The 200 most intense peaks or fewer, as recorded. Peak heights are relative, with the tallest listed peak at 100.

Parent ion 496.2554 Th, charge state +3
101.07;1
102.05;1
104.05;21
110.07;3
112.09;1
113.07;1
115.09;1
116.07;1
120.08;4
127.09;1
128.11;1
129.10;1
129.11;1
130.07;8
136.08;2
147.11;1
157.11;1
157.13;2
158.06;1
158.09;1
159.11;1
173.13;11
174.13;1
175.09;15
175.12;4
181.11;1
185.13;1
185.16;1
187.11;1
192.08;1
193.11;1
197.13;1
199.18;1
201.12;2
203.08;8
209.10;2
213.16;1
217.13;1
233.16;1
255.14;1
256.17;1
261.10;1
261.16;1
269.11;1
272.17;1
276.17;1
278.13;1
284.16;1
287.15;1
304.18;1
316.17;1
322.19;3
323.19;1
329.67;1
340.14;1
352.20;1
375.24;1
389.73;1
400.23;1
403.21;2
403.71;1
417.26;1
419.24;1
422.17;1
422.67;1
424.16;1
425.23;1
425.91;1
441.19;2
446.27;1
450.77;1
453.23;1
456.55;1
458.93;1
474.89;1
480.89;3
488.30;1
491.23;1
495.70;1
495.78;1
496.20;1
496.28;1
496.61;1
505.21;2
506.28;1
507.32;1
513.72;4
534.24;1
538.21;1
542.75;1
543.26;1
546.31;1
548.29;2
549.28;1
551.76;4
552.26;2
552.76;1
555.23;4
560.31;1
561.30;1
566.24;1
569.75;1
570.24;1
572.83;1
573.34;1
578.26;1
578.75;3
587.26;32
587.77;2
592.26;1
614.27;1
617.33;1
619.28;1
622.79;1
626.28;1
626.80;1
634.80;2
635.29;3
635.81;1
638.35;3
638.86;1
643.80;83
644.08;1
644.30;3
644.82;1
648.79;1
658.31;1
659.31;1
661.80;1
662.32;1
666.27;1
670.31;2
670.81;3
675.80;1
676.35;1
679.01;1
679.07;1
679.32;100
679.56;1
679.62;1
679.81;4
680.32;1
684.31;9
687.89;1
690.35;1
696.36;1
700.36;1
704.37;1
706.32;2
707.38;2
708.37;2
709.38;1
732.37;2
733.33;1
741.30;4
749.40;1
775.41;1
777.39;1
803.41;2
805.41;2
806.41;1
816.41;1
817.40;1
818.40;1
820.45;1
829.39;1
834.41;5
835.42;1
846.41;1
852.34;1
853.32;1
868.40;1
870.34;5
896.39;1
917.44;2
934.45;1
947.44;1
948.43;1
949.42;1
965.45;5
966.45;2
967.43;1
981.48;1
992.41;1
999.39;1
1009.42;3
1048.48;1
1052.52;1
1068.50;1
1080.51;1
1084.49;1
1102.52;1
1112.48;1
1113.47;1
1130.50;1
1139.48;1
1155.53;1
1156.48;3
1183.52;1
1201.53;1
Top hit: SLIAHMGTQEFPR
Assignment confidence: strong, 90%
Modifications: none; Chemical formula: C65H103N19O19S; Calculated mass: 1485.7398 Da; Precursor error: +3.0 ppm; Matched intensity: 16%; Bond coverage: 11 of 12; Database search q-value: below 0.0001; Protein: Peptidyl-tRNA hydrolase (pth, B2UPQ2); Measured neutral mass: 1485.744 Da; Residues the ladder does not order: I3-A4
Fragment assignments: 101.07 imm(Q), 102.05 imm(E), 104.05 imm(M), 110.07 imm(H), 112.09 imm(R-NH3), 120.08 imm(F), 129.11 imm(R), 157.11 y1-H2O, 158.09 y1-NH3, 173.13 a2, 174.13 a2 isotope, 175.12 y1, 201.12 b2, 255.14 y2-NH3, 272.17 y2, 329.67 y5-H2O 2+, 419.24 y3, 542.75 y9-H2O 2+, 543.26 y9-H2O 2+ isotope, 548.29 y4, 551.76 y9 2+, 552.26 y9 2+ isotope, 552.76 y9 2+ 2nd isotope, 676.35 y5, 700.36 y12 2+, 777.39 y6, 834.41 y7, 835.42 y7 isotope, 947.44 y8-H2O, 948.43 y8-NH3, 949.42 y8-NH3 isotope, 965.45 y8, 1084.49 y9-H2O, 1102.52 y9, 1155.53 y10-H2O
Probably mixed in: MALFREGENYCR (3+, m/z 496.90): 203.08 b2, 278.13 y2, 316.17 b3, 441.19 y3, 555.23 y4, 741.30 y6, 805.41 b7, 870.34 y7, 934.45 b8, 1048.48 b9

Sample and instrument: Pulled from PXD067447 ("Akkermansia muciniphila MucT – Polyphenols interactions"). Source organism: Akkermansia muciniphila ATCC BAA-835. The sample: strain: MucT (ATCC BAA-835); material: cells; medium: basal medium; treatment: vehicle control; time: 21 h. The proteins underwent trypsin digestion. Mass spectrometer: Orbitrap Exploris 480. Fragmentation method: HCD.